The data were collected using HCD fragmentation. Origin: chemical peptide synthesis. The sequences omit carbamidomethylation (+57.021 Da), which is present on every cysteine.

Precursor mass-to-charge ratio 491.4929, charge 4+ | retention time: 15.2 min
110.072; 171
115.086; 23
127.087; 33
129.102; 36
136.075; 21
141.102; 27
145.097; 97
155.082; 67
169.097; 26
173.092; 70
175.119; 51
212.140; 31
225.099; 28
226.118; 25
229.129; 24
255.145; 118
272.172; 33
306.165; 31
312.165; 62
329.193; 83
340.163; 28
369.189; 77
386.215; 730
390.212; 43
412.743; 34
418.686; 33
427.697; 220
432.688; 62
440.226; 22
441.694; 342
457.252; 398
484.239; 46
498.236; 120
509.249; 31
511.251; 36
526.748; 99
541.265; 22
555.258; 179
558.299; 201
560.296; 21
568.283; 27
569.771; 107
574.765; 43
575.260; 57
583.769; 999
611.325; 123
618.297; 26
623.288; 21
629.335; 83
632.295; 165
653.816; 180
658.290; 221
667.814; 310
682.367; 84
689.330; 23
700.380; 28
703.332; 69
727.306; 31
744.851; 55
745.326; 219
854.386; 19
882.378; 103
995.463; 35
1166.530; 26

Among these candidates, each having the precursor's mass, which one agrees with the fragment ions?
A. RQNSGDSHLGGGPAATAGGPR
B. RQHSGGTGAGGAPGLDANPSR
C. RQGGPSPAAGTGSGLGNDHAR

Answer: A (RQNSGDSHLGGGPAATAGGPR). Series b and y, matched ions: 22 for A, 2 for B and 4 for C.

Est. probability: 99%
Ions assigned: imm(H) = 110.07 | int. GP-28 = 127.09 | int. PA-28 = 141.10 | int. AT-28 = 145.10 | int. GP = 155.08 | int. PA = 169.10 | int. AT = 173.09 | y1 = 175.12 | int. SH = 225.10 | int. GPA = 226.12 | y5(2+) = 229.13 | y2-17 = 255.15 | y2 = 272.17 | y7-18(2+) = 306.17 | y3-17 = 312.17 | y3 = 329.19 | y4-17 = 369.19 | y4 = 386.22 | y9-18(2+) = 390.21 | b8-18(2+) = 432.69 | y5-17 = 440.23 | b8(2+) = 441.69 | y5 = 457.25 | b9(2+) = 498.24 | b10(2+) = 526.75 | b11(2+) = 555.26 | y6 = 558.30 | b12-18(2+) = 574.77 | b12-17(2+) = 575.26 | b12(2+) = 583.77 | y7-18 = 611.33 | b13-18(2+) = 623.29 | y7 = 629.34 | b13(2+) = 632.30 | b6 = 658.29 | b14(2+) = 667.81 | y8-18 = 682.37 | y8 = 700.38 | b15(2+) = 703.33 | b7-18 = 727.31 | b16-18(2+) = 744.85 | b7 = 745.33 | a8 = 854.39 | b8 = 882.38 | b9 = 995.46 | b12 = 1166.53